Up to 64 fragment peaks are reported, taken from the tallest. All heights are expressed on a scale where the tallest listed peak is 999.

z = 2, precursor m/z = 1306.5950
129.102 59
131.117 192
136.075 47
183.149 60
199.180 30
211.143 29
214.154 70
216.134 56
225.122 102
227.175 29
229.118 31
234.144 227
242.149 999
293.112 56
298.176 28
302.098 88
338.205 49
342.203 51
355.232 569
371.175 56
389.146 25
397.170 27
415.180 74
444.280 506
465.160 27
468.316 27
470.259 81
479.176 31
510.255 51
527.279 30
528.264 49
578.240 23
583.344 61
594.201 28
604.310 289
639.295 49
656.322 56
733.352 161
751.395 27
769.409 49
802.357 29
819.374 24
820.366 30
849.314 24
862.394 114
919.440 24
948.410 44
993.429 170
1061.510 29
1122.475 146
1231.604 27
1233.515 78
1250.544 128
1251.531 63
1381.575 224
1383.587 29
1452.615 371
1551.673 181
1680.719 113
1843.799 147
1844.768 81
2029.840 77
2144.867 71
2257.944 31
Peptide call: LQLLDGEYEVAMQEMEEC(cam)PISK
How sure: almost certain, 99%
Other contenders: none close
Formula: C111H178N26O40S3
Monoisotopic mass: 2611.1856 Da
Mass error: -3.9 ppm
Share of listed intensity explained: 87%
Bonds covered: 17 of 21
Neutral mass: 2611.175 Da
Stretches of unproven order: L1-Q2, G6-E7, P19-I20, S21-K22
Assignments: 242.15 (b2), 355.23 (b3), 444.28 (y4), 1452.62 (y12), 604.31 (y5), 234.14 (y2), 1381.58 (y11), 1551.67 (y13), 993.43 (y8), 733.35 (y6), 1843.80 (y15), 1122.48 (y9), 1250.54 (y10), 862.39 (y7), 1680.72 (y14), 225.12 (b2-NH3), 302.10 (internal DGE), 470.26 (internal QLLD), 1233.52 (y10-NH3), 2029.84 (y17), 415.18 (internal LDGE), 2144.87 (y18), 214.15 (a2), 583.34 (b5), 183.15 (internal PI-CO), 129.10 (y1-H2O), 293.11 (internal EY), 216.13 (y2-H2O), 371.18 (internal C(cam)PI), 342.20 (internal LLD), 769.41 (b7), 338.21 (b3-NH3), 136.08 (Y immonium), 479.18 (internal GEYE), 229.12 (internal LD), 2257.94 (y19), 199.18 (internal LL-CO), 227.18 (internal LL), 1061.51 (b9), 211.14 (internal PI), 298.18 (internal PIS), 751.40 (b7-H2O), 465.16 (internal DGEY), 468.32 (b4), 1231.60 (b11), 389.15 (internal MQE)

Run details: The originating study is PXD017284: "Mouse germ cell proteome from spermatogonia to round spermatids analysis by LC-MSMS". The sample was taken from Mus musculus. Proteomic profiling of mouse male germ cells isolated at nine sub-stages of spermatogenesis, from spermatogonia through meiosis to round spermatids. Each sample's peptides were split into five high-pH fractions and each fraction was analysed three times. Conditions of this sample: material: male germ cells; fraction: fraction 1. The protein sample was treated with trypsin for digestion. For these measurements the instrument was Q Exactive HF and fragmentation was done by HCD.